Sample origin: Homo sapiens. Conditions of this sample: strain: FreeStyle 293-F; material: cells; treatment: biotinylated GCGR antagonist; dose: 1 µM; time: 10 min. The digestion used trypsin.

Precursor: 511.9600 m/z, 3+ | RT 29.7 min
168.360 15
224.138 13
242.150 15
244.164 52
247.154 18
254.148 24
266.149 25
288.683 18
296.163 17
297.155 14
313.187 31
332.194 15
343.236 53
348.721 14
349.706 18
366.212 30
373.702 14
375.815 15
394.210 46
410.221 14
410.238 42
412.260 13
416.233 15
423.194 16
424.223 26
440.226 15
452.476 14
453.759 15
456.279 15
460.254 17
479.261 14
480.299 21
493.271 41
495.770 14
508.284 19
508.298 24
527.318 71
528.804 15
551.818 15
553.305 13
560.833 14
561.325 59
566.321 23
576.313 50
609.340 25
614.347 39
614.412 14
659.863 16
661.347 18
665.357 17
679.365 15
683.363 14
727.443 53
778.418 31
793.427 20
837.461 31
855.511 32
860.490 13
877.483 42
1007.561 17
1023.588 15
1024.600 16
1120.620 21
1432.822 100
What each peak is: {"y2": 244.164, "int. PPA": 266.149, "b6-NH3²⁺": 296.163, "int. PAQ": 297.155, "int. PSK": 313.187, "y3": 343.236, "int. PPAQ": 394.210, "int. PSKP": 410.238, "y4-H2O": 412.260, "b5-H2O": 493.271, "b10-NH3²⁺": 495.770, "y5": 527.318, "y11-H2O²⁺": 551.818, "y11²⁺": 560.833, "y6": 614.347, "y13-NH3²⁺": 659.863, "b7": 679.365, "y7": 727.443, "b10": 1007.561, "y10": 1023.588, "y11": 1120.620, "y14": 1432.822}
Candidate: TPSKPPAQLSPSVPK
Confidence in the match: firm, 99%
PTMs: none
Chemical formula: C69H116N18O21
Error: +1.3 ppm
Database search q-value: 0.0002
From protein: DNA repair protein XRCC1 (XRCC1, P18887)
Position in protein: 257-271
Taxon: Homo sapiens
Order not fixed by the main ion series: P2-K4, P6-A7, P11-S12, P14-K15